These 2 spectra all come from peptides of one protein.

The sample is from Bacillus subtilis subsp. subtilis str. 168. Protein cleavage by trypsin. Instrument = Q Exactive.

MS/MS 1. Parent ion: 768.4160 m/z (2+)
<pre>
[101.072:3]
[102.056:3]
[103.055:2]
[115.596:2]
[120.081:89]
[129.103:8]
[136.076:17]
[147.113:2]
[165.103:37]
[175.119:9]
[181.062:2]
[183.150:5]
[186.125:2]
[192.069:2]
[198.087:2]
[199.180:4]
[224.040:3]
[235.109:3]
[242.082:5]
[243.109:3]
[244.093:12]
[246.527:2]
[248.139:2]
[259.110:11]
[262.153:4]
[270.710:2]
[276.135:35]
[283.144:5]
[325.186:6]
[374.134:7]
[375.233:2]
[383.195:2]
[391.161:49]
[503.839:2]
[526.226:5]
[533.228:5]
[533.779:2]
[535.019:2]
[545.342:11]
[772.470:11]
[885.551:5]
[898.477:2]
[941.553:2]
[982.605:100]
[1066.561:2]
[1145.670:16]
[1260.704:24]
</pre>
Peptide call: FQDYPINIGLLSR [0.99]
Fragment ions: immonium Q at 101.072; immonium F at 120.081; immonium Y at 136.076; y1 at 175.119; internal QD at 244.093; a2 at 248.139; b2-17 at 259.110; y2 at 262.153; b2 at 276.135; internal PIN at 325.186; b3-17 at 374.134; y3 at 375.233; b3 at 391.161; y5 at 545.342; y7 at 772.470; y8 at 885.551; y9 at 982.605; y10 at 1145.670; y11 at 1260.704

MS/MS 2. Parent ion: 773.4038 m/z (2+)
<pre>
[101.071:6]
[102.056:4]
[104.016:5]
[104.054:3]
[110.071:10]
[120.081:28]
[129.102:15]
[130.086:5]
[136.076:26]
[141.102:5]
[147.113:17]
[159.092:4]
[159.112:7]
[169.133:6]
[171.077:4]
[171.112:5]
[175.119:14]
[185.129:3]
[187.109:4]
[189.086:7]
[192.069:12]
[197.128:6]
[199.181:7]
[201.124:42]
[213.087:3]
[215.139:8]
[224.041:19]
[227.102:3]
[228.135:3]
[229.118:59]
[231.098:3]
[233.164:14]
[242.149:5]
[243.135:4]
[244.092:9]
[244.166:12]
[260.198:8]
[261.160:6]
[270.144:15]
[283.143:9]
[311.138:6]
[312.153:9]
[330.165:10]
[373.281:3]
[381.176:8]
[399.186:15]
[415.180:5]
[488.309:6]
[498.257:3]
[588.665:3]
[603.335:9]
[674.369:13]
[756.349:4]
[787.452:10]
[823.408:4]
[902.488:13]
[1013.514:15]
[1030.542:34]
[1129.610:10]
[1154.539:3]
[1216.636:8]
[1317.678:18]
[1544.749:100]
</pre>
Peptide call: VETSVQDIADDLIK [0.99]
Fragment ions: immonium Q at 101.071; immonium E at 102.056; y1-18 at 129.102; y1-17 at 130.086; y1 at 147.113; internal SV-28 at 159.112; internal TS-18 at 171.077; internal IA at 185.129; internal SV at 187.109; internal TS at 189.086; a2 at 201.124; internal ET-18 at 213.087; internal VQ at 228.135; b2 at 229.118; internal ET at 231.098; internal QD at 244.092; y2 at 260.198; b3-18 at 312.153; b3 at 330.165; y3 at 373.281; b4-18 at 399.186; internal DIAD at 415.180; y4 at 488.309; b5-18 at 498.257; y5 at 603.335; y6 at 674.369; y7 at 787.452; y8 at 902.488; y9-17 at 1013.514; y9 at 1030.542; y10 at 1129.610; y11 at 1216.636; y12 at 1317.678

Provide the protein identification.
Transcription-repair-coupling factor (mfd, P37474).

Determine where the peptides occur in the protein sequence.
VETSVQDIADDLIK (580-593), FQDYPINIGLLSR (696-708).

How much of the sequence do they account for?
2% (27 of 1177 residues).